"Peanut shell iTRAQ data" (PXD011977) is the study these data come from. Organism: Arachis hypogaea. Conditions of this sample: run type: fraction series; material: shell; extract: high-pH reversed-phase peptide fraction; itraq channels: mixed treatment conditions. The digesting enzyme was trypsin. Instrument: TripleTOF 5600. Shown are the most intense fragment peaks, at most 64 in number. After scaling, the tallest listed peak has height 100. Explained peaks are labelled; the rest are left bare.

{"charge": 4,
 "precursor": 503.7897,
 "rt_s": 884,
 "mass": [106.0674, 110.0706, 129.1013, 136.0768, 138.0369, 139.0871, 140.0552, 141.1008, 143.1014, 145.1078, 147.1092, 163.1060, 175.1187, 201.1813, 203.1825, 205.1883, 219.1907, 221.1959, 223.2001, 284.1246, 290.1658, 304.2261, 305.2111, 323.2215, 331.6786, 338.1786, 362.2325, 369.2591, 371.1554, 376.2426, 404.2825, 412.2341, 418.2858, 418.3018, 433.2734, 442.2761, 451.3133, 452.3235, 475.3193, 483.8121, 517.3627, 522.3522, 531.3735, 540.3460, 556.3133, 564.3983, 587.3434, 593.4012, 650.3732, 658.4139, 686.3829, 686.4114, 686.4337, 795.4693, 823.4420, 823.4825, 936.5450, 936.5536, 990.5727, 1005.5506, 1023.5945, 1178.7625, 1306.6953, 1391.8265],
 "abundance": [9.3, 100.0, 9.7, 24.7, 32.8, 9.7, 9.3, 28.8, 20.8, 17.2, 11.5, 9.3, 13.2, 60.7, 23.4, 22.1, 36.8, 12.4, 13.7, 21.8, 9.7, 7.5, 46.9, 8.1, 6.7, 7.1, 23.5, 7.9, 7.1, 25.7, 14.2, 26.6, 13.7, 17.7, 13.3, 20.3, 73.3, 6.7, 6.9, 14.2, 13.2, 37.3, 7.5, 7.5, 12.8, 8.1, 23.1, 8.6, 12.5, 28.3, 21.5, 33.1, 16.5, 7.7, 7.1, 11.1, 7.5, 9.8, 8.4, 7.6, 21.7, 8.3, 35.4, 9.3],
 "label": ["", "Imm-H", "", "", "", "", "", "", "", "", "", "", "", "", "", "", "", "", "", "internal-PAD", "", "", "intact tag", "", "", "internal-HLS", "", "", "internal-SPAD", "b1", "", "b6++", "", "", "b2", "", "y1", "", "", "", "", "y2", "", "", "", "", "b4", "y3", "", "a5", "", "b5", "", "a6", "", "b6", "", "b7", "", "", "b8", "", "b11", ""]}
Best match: (+304.21)-AGPGVHLSPADIAAK(+304.21)
Reliability: 99%
Modified residues: an iTRAQ 8-plex tag on the N-terminus and an iTRAQ 8-plex tag on K15 | Chemical formula: C76[13C]14H150N24[15N]2O25 | Precursor error: -18.8 ppm | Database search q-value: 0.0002 | Neutral mass: 2011.130 Da | Order not fixed by the main ion series: P3-G4, P9-D11